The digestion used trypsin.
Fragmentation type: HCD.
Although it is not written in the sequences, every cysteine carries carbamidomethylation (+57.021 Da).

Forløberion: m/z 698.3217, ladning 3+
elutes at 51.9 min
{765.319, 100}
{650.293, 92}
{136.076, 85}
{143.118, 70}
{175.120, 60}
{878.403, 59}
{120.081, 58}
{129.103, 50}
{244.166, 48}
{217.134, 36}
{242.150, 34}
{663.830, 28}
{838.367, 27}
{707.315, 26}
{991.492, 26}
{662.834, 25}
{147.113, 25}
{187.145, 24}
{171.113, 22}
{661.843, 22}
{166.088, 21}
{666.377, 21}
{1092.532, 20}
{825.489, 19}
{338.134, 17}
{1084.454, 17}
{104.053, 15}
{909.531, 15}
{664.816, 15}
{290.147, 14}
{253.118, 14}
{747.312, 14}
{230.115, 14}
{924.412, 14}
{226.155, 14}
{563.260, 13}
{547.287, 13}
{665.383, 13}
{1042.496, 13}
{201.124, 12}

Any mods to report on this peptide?
Nope.

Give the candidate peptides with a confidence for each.
  KAAFECMYTLLDSCLDR (99%)

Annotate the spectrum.
- y6, 765.319
- y5, 650.293
- imm(Y), 136.076
- y1, 175.120
- y7, 878.403
- imm(F), 120.081
- b7, 838.367
- b6, 707.315
- y8, 991.492
- y9, 1092.532
- b9-H2O, 1084.454
- imm(M), 104.053
- b11(2+), 664.816
- y2, 290.147
- y6-H2O, 747.312
- y4, 563.260
- b5, 547.287

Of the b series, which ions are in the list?
b5, b6, b7 and b11.

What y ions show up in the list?
y1, y2, y4, y5, y6, y7, y8 and y9.